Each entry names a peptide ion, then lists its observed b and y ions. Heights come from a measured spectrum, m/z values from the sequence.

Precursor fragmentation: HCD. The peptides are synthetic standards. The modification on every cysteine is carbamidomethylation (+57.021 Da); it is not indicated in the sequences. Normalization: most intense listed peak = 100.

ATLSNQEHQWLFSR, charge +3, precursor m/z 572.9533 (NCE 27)
716.342 -> 100 y11(2+)
772.884 -> 88 y12(2+)
672.826 -> 25 y10(2+)
173.092 -> 17 b2
708.383 -> 9 y5
409.219 -> 8 y3
823.408 -> 8 y13(2+)
522.303 -> 6 y4
175.119 -> 5 y1
487.251 -> 5 b5
615.804 -> 5 y9(2+)
836.441 -> 5 y6
973.500 -> 5 y7
262.151 -> 3 y2
551.775 -> 3 y8(2+)
373.208 -> 2 b4
1102.543 -> 2 y8
615.310 -> 1 b6

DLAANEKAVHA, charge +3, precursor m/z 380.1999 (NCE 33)
227.114 -> 100 y2
420.222 -> 49 y8(2+)
384.704 -> 42 y7(2+)
455.741 -> 40 y9(2+)
397.219 -> 36 y4
229.118 -> 31 b2
326.182 -> 22 y3
525.314 -> 19 y5
654.357 -> 13 y6
768.400 -> 12 y7
327.682 -> 6 y6(2+)
512.283 -> 6 y10(2+)
456.743 -> 4 b9(2+)
263.161 -> 3 y5(2+)
300.155 -> 2 b3
839.437 -> 2 y8

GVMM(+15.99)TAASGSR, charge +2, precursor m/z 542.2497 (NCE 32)
649.326 -> 100 y7
548.279 -> 69 y6
477.242 -> 42 y5
406.204 -> 25 y4
157.097 -> 23 b2
927.402 -> 18 y9
464.205 -> 13 y9(2+)
319.172 -> 10 y3
175.119 -> 6 y1
796.362 -> 5 y8
288.138 -> 3 b3
262.151 -> 2 y2
435.173 -> 2 b4
536.221 -> 2 b5
909.380 -> 2 b10

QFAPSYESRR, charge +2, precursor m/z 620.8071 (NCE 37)
447.725 -> 100 y7(2+)
175.119 -> 93 y1
894.443 -> 82 y7
276.134 -> 56 b2
347.171 -> 50 b3
483.244 -> 47 y8(2+)
418.252 -> 30 y3
556.778 -> 15 y9(2+)
965.480 -> 14 y8
797.390 -> 11 y6
547.295 -> 9 y4

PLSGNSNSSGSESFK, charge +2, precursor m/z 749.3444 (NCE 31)
1287.545 -> 100 y13
211.144 -> 47 b2
828.373 -> 28 y8
1029.448 -> 28 y10
741.341 -> 25 y7
1200.513 -> 25 y12
942.416 -> 21 y9
654.309 -> 20 y6
298.176 -> 19 b3
381.213 -> 19 y3
1400.629 -> 18 y14
147.113 -> 13 y1
294.181 -> 13 y2
1143.491 -> 11 y11
510.256 -> 8 y4
597.288 -> 8 y5
355.198 -> 5 b4
469.241 -> 5 b5
700.818 -> 4 y14(2+)
556.273 -> 3 b6
644.276 -> 3 y13(2+)
670.315 -> 3 b7
1117.476 -> 3 b12
1204.508 -> 2 b13
757.348 -> 1 b8
844.380 -> 1 b9
988.433 -> 1 b11

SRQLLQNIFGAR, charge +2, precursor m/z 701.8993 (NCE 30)
658.383 -> 100 y11(2+)
175.119 -> 25 y1
1159.658 -> 17 y10
805.432 -> 15 y7
918.516 -> 13 y8
244.140 -> 12 b2
1228.680 -> 12 b11
677.373 -> 11 y6
953.553 -> 10 b8
1031.600 -> 10 y9
450.246 -> 9 y4
840.469 -> 7 b7
1100.621 -> 7 b9
303.178 -> 6 y3
563.330 -> 6 y5
726.426 -> 6 b6
372.199 -> 4 b3
598.367 -> 4 b5
485.283 -> 3 b4
477.280 -> 2 b8(2+)

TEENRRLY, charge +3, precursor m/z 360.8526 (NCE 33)
490.251 -> 100 y7(2+)
425.730 -> 51 y6(2+)
361.209 -> 35 y5(2+)
182.081 -> 28 y1
451.266 -> 9 y3
231.098 -> 8 b2
295.165 -> 3 y2